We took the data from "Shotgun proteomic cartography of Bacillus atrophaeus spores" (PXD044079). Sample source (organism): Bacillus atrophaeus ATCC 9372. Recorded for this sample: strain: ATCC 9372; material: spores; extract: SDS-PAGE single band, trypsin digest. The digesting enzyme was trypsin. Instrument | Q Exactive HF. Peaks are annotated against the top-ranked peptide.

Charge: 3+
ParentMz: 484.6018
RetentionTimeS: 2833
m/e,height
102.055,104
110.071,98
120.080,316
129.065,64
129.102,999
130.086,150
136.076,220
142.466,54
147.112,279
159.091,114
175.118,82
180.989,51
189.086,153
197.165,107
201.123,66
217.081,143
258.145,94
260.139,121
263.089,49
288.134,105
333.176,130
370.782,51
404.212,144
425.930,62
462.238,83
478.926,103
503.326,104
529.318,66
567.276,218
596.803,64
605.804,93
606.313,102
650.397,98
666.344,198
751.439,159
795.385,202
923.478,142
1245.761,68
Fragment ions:
y1: 147.112
y3: 333.176
y4: 404.212
y5: 567.276
y6: 666.344
y7: 795.385
y8: 923.478
y8(2+): 462.238
y10(2+): 605.804
b4: 529.318
y1-18: 129.102
y1-17: 130.086
y2-18: 258.145
y10-18(2+): 596.803
parent-17(3+): 478.926
internal AG: 129.065
internal TW-28: 260.139
internal TW: 288.134
immonium E: 102.055
immonium Y: 136.076
immonium W: 159.091
First choice: KITWKEVYAGEK - very high, 99%
PTMs: none | Precursor mass error: +1.1 ppm | Explained intensity: 68% | Backbone bonds with an ion: 8 of 11 | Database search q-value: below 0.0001 | Species: Bacillus atrophaeus | Observed mass: 1450.784 Da | Order taken from the database: K1-I2, T3-W4, G10-E11